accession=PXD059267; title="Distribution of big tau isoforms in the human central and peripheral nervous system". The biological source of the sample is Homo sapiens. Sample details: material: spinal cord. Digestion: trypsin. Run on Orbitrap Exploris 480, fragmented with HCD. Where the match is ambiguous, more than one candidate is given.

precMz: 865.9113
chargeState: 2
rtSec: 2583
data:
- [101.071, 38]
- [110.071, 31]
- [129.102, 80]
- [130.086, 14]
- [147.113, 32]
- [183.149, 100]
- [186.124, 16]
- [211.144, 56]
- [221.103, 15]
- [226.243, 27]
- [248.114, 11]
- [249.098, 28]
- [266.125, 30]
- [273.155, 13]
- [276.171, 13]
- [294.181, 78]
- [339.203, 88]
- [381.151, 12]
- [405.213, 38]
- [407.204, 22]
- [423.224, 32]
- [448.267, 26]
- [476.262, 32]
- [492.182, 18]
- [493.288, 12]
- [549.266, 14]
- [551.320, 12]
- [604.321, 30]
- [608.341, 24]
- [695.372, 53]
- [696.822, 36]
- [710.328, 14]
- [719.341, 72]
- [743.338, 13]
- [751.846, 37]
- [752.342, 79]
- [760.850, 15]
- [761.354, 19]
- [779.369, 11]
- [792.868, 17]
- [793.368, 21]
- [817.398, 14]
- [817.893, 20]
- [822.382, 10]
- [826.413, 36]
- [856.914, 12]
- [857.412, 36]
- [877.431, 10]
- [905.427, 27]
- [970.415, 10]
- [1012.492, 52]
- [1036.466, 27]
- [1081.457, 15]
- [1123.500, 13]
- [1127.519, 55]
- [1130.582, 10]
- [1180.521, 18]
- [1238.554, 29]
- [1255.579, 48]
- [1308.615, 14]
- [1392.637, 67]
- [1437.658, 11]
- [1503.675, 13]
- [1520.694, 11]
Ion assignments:
  101.071 immonium Q
  110.071 immonium H
  129.102 y1-H2O
  130.086 y1-NH3
  147.113 y1
  183.149 a2
  186.124 internal GK
  211.144 b2
  266.125 internal QH
  273.155 internal SGK
  276.171 y2-H2O
  294.181 y2
  339.203 b3
  381.151 internal HQD
  405.213 y3-H2O
  423.224 y3
  448.267 a4
  476.262 b4
  551.320 y4
  604.321 b5
  608.341 y5
  695.372 y6
  696.822 y11²⁺
  710.328 b12-H2O²⁺
  719.341 b6
  751.846 y12-H2O²⁺
  752.342 y12-NH3²⁺
  760.850 y12²⁺
  761.354 y12²⁺ iso1
  792.868 b13²⁺
  793.368 b13²⁺ iso1
  817.398 y13²⁺
  817.893 y13²⁺ iso1
  826.413 y7
  856.914 p-H2O²⁺
  857.412 p-NH3²⁺
  877.431 a7
  905.427 b7
  1012.492 y8
  1036.466 b8
  1123.500 b9
  1127.519 y9
  1180.521 b10
  1238.554 y10-NH3
  1255.579 y10
  1308.615 b11
  1392.637 y11
  1437.658 b12
  1503.675 y12-NH3
  1520.694 y12
Proposed sequence: PIQHQDWMSGKEFK
Est. probability: 0.90
Modified residues: none; Elemental formula: C78H115N21O22S; Calculated monoisotopic mass: 1729.8246 Da; Precursor error: -9.6 ppm; Measured neutral mass: 1729.808 Da